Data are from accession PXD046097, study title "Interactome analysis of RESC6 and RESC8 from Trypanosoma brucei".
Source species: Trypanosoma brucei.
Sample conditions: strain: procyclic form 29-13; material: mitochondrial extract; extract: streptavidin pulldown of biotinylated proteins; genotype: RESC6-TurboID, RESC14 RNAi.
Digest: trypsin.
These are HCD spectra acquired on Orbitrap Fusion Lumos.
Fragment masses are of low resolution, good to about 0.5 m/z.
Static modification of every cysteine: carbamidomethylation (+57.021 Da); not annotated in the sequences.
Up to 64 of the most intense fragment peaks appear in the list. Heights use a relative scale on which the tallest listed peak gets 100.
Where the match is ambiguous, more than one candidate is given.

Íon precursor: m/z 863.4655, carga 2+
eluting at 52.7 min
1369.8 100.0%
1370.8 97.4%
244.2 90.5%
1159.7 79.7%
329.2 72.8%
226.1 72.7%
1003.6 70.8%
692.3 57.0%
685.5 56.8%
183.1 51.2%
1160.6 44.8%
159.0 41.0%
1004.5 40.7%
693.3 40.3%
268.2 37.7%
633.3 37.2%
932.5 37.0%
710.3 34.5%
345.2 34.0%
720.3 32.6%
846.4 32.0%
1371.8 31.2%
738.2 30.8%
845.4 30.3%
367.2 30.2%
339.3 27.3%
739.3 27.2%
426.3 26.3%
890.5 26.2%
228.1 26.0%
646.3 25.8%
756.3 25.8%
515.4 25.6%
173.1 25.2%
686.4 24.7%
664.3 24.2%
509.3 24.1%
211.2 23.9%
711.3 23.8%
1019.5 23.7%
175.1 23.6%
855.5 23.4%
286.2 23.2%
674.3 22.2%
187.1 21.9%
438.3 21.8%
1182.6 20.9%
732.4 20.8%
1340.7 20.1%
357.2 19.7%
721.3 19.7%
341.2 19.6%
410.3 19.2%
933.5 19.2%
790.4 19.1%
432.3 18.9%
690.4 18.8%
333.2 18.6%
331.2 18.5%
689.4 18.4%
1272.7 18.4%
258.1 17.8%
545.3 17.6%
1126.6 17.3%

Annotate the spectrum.
345.2 y3 +TPK; 515.4 y5 +AV; 790.4 y7 +CD; 932.5 y9 +AA; 1003.6 y10 +A; 1159.7 y12 +GV; 1272.7 y13 +I; 1369.8 y14 +P; 685.5 y14^2; 187.1 b2 +VS; 357.2 b4 +GL; 339.3 b4-H2O; 159.0 a2; 329.2 a4; 226.1 b3-H2O or y2-H2O; 244.2 y2 or b3; 426.3 a5 or y4-H2O; 933.5 y9 iso1; 1004.5 y10 iso1; 1160.6 y12 iso1; 1370.8 y14 iso1

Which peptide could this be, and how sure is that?
VSGLPIGVAAACDAVTPK - 99%

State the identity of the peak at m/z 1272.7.
The m/z 1272.7 peak is y13, meaning the last 13 residues (IGVAAACDAVTPK), charge 1+.

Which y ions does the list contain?
y3, y5, y7, y9, y10, y12, y13 and y14.